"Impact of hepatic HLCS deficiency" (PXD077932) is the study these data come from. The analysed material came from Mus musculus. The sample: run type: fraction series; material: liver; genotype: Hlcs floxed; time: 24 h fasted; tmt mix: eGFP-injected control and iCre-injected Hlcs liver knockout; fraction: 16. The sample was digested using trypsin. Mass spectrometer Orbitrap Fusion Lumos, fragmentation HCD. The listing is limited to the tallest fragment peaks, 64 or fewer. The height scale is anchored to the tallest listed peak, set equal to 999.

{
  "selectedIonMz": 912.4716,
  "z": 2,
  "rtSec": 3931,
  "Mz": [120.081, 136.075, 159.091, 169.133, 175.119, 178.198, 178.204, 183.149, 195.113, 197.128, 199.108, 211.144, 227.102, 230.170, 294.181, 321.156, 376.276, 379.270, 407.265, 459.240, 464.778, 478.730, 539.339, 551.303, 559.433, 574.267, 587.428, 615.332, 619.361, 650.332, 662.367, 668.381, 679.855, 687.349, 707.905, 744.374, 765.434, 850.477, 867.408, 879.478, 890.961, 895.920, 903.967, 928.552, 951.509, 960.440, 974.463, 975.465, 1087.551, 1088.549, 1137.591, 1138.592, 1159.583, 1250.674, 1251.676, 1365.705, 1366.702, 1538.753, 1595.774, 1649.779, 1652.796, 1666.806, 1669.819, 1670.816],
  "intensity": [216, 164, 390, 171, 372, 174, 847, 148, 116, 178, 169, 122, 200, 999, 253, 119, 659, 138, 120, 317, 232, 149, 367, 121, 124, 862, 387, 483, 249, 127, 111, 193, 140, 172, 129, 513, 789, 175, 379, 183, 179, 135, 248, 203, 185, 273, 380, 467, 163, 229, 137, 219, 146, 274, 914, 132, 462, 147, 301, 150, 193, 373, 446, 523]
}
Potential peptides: {"[TMT6plex]-GGDDLGTEIANTLYR": 0.99}
Modified residues: a TMT 6/10/11-plex tag on the N-terminus
Calculated monoisotopic mass: 1822.9264 Da
Intensity explained: 28%
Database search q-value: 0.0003
Protein match: Exosome complex exonuclease RRP42 (Exosc7, Q9D0M0)
Assignments: 136.075 Y immonium, 175.119 y1, 230.170 tag ion, 321.156 y2-NH3, 459.240 b3, 574.267 b4, 687.349 b5, 744.374 b6, 850.477 y7, 974.463 b8, 975.465 b8 M+1, 1087.551 b9, 1137.591 y10, 1250.674 y11, 1365.705 y12